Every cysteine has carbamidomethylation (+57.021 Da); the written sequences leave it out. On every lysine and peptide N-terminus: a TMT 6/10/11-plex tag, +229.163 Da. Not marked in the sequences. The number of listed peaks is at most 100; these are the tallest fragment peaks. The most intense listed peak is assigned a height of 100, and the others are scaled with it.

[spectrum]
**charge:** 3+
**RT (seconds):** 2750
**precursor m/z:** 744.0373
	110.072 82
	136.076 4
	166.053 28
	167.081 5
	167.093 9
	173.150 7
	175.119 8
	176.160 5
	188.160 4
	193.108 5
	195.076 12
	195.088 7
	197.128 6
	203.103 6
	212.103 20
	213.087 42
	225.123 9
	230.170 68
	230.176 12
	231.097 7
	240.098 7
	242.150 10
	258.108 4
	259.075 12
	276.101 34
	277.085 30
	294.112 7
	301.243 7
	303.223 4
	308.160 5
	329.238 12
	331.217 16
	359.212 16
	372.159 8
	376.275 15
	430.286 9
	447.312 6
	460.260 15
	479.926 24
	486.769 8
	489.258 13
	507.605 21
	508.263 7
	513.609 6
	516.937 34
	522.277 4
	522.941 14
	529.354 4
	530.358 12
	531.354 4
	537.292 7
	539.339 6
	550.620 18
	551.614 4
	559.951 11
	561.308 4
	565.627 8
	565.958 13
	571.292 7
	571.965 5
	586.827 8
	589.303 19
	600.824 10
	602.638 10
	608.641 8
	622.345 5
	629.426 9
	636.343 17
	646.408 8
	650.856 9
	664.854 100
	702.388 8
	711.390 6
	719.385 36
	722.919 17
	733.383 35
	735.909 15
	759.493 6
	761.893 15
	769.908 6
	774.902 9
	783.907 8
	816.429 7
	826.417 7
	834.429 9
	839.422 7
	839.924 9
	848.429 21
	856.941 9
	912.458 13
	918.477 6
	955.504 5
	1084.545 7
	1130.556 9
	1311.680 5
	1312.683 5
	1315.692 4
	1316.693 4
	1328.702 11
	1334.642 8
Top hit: TEELNREVAGHTEQLQM(+15.99)
Conf.: confident
Could also be: none in contention
Modified residues: oxidation on M17 | Calculated mass: 2229.0899 Da | Error: +0.1 ppm | Share of listed intensity explained: 46% | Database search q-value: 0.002 | Protein: Keratin, type I cytoskeletal 19 (KRT19, P08727) | Residues: 275-291
Explained peaks:
166.053 → y(1)
294.112 → y(2)
331.217 → b(1)
460.260 → b(2)
589.303 → b(3)
702.388 → b(4)
816.429 → b(5)
486.769 → b(6)++
600.824 → b(8)++
636.343 → b(9)++
1328.702 → b(10)
664.854 → b(10)++
733.383 → b(11)++
783.907 → b(12)++
848.429 → b(13)++
912.458 → b(14)++
276.101 → y(2)-H2O
277.085 → y(2)-NH3
571.292 → b(3)-H2O
955.504 → b(6)-NH3
1084.545 → b(7)-NH3
1311.680 → b(10)-NH3
774.902 → b(12)-H2O++
839.422 → b(13)-H2O++
303.223 → a(1)
561.308 → a(3)
110.072 → immonium H
230.170 → tag ion
839.924 → b(13)-H2O++ 13C
1312.683 → b(10)-NH3 13C

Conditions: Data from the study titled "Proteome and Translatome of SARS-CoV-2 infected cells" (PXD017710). This one is from Homo sapiens. Human cells were infected with SARS-CoV-2 and their proteome and translatome were profiled at 2, 6, 10 and 24 hours after infection. Samples were multiplexed with TMT labelling, with a bridge channel of control sample, and the pooled multiplex was fractionated by high-pH reversed-phase chromatography. Experimental condition: run type: fraction series; material: cells; fraction: 2. The peptides result from digestion with trypsin. How were the spectra acquired? On Q Exactive HF, using HCD.